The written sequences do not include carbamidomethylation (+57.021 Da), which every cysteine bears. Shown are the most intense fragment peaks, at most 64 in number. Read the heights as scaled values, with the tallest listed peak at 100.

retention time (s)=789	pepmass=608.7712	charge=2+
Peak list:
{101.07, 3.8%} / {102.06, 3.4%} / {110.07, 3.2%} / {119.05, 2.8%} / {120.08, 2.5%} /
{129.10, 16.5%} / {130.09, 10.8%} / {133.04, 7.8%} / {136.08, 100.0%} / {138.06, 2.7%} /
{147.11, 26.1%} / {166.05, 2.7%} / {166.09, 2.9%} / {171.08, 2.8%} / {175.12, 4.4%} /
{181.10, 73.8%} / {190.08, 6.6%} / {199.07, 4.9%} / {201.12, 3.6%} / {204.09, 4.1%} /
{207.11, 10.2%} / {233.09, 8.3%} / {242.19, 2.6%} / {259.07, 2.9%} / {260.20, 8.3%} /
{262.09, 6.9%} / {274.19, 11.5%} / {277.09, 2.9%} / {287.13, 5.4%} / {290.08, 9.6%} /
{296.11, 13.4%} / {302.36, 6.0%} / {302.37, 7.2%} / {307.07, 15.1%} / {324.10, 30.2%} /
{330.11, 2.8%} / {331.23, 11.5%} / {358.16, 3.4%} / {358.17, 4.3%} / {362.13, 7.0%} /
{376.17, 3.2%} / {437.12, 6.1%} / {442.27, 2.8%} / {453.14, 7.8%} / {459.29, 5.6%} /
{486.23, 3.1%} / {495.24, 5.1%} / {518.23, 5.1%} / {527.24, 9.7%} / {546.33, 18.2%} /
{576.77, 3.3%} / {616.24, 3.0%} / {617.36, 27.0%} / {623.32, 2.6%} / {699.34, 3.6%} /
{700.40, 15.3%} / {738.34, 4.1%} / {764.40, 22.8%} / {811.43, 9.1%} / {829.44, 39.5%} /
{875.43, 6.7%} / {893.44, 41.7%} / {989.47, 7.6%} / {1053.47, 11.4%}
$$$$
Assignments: y1 at 147.11 | y2 at 260.20 | y3 at 331.23 | y4 at 459.29 | y5 at 546.33 | y6 at 617.36 | y7 at 764.40 | y8 at 893.44 | y9 at 1053.47 | y9^2 at 527.24 | b2 at 324.10 | b3 at 453.14 | y1-18 at 129.10 | y1-17 at 130.09 | y2-18 at 242.19 | y4-17 at 442.27 | y7-64 at 700.40 | y8-64 at 829.44 | y8-18 at 875.43 | y9-64 at 989.47 | y9-64^2 at 495.24 | y9-18^2 at 518.23 | a2 at 296.11 | precursor-64^2 at 576.77 | int(EM[Oxidation]-18) at 259.07 | int(CE-28) at 262.09 | int(EM[Oxidation]) at 277.09 | int(ASQ) at 287.13 | int(CE) at 290.08 | int(ASQA) at 358.17 | int(CEM[Oxidation]) at 437.12 | imm. Q at 101.07 | imm. E at 102.06 | imm. C(cam) at 133.04 | imm. Y at 136.08
Suggested sequence: YCEM[Oxidation]ASQALK (prob. 99%)
Modifications: oxidation on M4
Formula: C50H81N13O18S2
Bonds covered: 9 of 9
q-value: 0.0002
Species: Legionella pneumophila
Specificity: one end was not made by the enzyme

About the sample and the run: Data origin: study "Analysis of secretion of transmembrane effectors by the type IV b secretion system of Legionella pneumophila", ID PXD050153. This sample is of Legionella pneumophila origin. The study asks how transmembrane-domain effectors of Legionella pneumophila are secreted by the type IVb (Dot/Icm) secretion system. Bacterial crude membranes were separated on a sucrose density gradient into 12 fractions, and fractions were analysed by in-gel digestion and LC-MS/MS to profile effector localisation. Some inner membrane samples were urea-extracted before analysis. The proteins were cleaved with trypsin. The measurements used Q Exactive as the mass spectrometer and HCD for fragmentation.